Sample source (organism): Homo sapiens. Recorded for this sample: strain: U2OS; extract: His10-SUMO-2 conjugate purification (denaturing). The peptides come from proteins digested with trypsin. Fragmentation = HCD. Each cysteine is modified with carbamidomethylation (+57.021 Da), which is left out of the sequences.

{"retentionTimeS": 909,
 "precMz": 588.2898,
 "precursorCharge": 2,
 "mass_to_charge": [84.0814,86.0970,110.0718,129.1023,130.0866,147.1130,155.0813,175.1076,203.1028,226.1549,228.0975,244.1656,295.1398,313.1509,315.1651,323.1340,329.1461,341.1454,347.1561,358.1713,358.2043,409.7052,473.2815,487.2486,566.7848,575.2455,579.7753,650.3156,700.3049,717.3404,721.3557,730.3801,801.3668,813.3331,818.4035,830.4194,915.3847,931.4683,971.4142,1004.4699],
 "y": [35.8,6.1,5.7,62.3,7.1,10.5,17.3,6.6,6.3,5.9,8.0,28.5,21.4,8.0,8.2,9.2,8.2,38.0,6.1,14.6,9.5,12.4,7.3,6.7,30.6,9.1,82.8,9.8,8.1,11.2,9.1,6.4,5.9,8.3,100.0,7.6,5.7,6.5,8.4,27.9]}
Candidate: [Carbamyl]-KGEPAYENPK
Conf.: very high
Modified residues: carbamylation on the N-terminus | Formula: C51H78N14O18 | Monoisotopic mass: 1174.5619 Da | Backbone bonds with an ion: 8 of 9 | From protein: Autism susceptibility gene 2 protein (AUTS2, Q8WXX7) | Organism: Homo sapiens | Observed mass: 1174.565 Da
Fragment annotation: 147.1130 y1, 244.1656 y2, 358.2043 y3, 487.2486 y4, 650.3156 y5, 721.3557 y6, 818.4035 y7, 409.7052 y7++, 1004.4699 y9, 358.1713 b3, 129.1023 y1-H2O, 130.0866 y1-NH3, 226.1549 y2-H2O, 341.1454 b3-NH3, 915.3847 b8-NH3, 579.7753 parent-NH3++, 575.2455 internal PAYEN, 84.0814 K-NH3 immonium